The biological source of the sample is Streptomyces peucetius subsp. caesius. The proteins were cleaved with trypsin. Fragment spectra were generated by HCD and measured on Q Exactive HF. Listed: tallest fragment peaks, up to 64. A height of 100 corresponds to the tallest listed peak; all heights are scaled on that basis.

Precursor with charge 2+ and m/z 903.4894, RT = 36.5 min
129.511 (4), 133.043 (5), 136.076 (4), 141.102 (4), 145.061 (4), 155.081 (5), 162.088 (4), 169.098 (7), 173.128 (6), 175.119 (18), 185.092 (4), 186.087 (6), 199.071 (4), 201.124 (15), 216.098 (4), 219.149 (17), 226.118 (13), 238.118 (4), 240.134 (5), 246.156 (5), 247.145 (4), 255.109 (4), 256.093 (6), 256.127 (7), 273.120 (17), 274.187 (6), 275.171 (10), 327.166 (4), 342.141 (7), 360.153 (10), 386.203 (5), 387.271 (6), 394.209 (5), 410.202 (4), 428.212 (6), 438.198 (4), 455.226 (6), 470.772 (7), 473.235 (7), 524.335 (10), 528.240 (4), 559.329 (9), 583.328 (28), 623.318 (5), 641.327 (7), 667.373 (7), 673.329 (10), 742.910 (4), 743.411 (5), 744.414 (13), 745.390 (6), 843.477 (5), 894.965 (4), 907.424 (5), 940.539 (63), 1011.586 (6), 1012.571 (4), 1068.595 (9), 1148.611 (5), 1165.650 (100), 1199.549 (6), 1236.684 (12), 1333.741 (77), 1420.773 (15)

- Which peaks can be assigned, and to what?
  136.08 -> imm Y | 141.10 -> int PA-28 | 145.06 -> int SG | 155.08 -> int PG | 169.10 -> int PA | 173.13 -> a2 | 175.12 -> y1 | 185.09 -> int SP | 186.09 -> int GQ | 201.12 -> b2 | 216.10 -> int QS | 226.12 -> int APG | 238.12 -> int SPA-18 | 240.13 -> b3-18 | 255.11 -> int SGQ-18 | 256.13 -> int SPA | 273.12 -> int SGQ | 274.19 -> y2 | 360.15 -> int SGQS | 386.20 -> b4 | 387.27 -> y3 | 394.21 -> int PAPGA | 455.23 -> b5-18 | 473.24 -> b5 | 524.34 -> y4 | 583.33 -> y11^2 | 623.32 -> b7-18 | 641.33 -> b7 | 667.37 -> y13^2 | 744.41 -> y6 | 843.48 -> y7 | 894.97 -> parent-17^2 | 940.54 -> y8 | 1011.59 -> y9 | 1068.60 -> y10 | 1148.61 -> y11-17 | 1165.65 -> y11 | 1236.68 -> y12 | 1333.74 -> y13 | 1420.77 -> y14

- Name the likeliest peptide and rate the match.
  LSGQSPAPGAPVGYHLVR
Posterior probability: 99%
Alternatives: none found

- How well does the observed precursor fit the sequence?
  Using the theoretical m/z of 903.4865, one obtains an error of +3.2 ppm.